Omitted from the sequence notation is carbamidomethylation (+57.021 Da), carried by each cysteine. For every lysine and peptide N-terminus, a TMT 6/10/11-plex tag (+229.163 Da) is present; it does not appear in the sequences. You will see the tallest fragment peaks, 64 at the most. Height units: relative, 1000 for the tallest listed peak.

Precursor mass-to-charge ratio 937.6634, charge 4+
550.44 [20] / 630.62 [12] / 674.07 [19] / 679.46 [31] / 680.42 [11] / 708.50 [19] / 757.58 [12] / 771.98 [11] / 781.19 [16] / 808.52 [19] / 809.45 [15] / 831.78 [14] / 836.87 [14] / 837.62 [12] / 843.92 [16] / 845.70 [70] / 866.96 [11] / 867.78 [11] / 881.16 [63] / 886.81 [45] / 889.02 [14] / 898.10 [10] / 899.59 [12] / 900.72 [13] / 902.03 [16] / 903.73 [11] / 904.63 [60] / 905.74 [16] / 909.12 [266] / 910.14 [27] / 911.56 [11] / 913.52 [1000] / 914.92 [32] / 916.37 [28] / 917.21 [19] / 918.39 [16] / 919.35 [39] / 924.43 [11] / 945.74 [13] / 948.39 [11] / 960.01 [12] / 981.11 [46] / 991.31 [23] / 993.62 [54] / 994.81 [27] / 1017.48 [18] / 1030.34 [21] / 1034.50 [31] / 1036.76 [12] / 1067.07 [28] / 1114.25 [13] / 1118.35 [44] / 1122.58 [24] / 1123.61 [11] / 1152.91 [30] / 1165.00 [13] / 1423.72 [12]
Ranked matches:
  TIEENSFGSQTHEAASNSDS(+79.97)SHEGQEESSK, low, 50%
  TIEENSFGSQTHEAASNSDSS(+79.97)HEGQEESSK, low, 40%
  TIEENSFGSQTHEAASNS(+79.97)DSSHEGQEESSK, very low, 10%
From protein: Golgin subfamily A member 5 (GOLGA5, Q8TBA6); Species: Homo sapiens; Observed mass: 3746.624 Da
Explained peaks for the first candidate: precursor-H3PO4(4+) 913.52 | b13(2+) 845.70 | y7 993.62 | b23-H3PO4(3+) 886.81 | b19(2+) 1118.35 | y4 679.46 | b27-H3PO4(3+) 1034.50 | b20-H3PO4(2+) 1152.91 | y7 13C 994.81 | y8 1122.58 | b26-H3PO4(3+) 991.31 | y8 13C 1123.61 | y4 13C 680.42

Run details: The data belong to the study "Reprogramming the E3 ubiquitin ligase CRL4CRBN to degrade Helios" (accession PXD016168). Sample species: Homo sapiens. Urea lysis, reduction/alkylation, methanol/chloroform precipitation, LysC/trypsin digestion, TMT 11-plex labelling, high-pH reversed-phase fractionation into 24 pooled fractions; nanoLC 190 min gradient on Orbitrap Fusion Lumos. Conditions of this sample: run type: fraction series; strain: Jurkat; material: cells; health: T-cell acute lymphoblastic leukemia cell line; time: 4 hours; tmt channels: vehicle (DMSO) x3, ALV1 1 µM, ALV2 1 µM; fraction: 21. The digest was prepared with trypsin. Acquisition: CID on Orbitrap Fusion Lumos. Low-resolution MS/MS; allow 0.5 m/z on fragment masses.